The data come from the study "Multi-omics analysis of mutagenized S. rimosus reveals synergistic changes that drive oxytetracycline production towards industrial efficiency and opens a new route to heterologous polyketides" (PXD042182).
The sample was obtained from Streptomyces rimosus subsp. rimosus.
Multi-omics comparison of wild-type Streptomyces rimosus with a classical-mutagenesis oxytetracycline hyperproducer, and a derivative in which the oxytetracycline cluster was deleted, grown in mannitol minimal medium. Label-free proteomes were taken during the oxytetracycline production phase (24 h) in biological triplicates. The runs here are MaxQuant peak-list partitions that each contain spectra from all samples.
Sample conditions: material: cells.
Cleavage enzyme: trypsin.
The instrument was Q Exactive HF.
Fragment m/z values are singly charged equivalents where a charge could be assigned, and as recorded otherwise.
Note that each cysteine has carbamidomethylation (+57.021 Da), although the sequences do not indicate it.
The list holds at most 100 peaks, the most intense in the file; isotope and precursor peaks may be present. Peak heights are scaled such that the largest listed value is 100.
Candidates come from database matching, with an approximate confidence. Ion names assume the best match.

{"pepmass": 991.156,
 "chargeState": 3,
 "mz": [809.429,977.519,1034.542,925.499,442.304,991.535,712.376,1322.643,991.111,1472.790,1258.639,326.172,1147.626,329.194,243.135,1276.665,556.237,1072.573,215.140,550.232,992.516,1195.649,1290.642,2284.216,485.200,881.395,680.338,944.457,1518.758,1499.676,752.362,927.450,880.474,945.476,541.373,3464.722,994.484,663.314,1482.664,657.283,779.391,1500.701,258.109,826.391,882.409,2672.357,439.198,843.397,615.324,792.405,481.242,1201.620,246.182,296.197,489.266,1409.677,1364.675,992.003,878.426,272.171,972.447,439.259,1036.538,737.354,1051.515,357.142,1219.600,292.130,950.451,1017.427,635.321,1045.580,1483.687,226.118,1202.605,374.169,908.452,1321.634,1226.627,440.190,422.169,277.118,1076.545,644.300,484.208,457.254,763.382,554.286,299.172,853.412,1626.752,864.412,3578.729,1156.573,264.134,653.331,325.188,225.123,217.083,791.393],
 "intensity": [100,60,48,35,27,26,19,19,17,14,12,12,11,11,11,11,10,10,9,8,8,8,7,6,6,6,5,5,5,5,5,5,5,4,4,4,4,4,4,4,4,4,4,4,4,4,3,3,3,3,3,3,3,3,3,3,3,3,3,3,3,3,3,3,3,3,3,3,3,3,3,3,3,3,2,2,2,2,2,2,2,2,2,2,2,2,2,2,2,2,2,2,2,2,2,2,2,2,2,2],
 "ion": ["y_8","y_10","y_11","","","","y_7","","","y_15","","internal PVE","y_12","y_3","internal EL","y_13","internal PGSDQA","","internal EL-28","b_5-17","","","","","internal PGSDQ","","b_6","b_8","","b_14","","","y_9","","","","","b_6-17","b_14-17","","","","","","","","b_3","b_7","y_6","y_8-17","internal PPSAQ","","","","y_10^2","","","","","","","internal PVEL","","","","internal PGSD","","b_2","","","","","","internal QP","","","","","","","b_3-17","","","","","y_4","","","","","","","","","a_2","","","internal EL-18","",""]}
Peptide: QYFAGLYTPGSDQAPVELGPAPPSAQPGR [98%]
Cleavages seen: 16 of 28
Neutral mass: 2970.446 Da